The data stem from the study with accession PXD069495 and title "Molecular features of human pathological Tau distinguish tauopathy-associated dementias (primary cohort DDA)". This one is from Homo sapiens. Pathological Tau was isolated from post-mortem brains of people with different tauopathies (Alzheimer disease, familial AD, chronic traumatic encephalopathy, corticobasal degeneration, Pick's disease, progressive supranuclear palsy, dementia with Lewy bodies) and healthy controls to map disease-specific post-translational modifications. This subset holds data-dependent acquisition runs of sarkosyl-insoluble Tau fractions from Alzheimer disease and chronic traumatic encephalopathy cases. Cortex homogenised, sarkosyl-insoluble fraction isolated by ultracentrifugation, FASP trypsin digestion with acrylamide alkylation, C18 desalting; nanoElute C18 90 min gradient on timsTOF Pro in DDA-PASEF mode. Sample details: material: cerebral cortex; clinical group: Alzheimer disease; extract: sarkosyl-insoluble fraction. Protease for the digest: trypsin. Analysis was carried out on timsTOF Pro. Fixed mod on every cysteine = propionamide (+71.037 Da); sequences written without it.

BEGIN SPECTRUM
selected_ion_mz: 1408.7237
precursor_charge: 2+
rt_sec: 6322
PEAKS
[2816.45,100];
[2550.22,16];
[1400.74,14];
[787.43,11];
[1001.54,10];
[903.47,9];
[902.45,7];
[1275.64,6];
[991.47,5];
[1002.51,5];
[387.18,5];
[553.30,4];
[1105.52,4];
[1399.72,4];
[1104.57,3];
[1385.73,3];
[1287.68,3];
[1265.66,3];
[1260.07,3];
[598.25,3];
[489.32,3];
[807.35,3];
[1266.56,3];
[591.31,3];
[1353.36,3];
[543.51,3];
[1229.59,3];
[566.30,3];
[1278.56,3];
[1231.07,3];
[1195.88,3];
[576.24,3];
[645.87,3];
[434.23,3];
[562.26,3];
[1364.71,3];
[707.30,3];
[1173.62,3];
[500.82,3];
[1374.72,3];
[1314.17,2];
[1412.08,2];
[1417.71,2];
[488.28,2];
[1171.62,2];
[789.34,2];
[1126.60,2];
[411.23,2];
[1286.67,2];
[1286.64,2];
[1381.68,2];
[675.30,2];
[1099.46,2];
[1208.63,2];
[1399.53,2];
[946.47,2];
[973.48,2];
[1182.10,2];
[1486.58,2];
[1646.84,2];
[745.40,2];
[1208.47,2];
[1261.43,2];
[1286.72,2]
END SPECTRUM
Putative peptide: FESQDTVALLEAILDGIVDPVDSTLR
Estimated confidence: fairly high
Elemental formula: C124H202N30O44
Calculated monoisotopic mass: 2815.4491 Da
Explained intensity: 49%
Cleavages seen: 10 of 25
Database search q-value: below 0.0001
Protein: DNA-dependent protein kinase catalytic subunit (PRKDC, P78527)
Stretches of unproven order: F1-V7, A8-L9, E11-I13, G16-I17, P20-V21, D22-R26
Annotated peaks:
mz,ion
591.31,y5
787.43,y7
902.45,y8
1001.54,y9
1171.62,y11
1286.67,y12
1399.72,y13
807.35,b7
991.47,b9
1104.57,b10
1417.71,b13
789.34,b7-H2O
1286.64,b12-H2O
2816.45,parent
1287.68,y12 M+1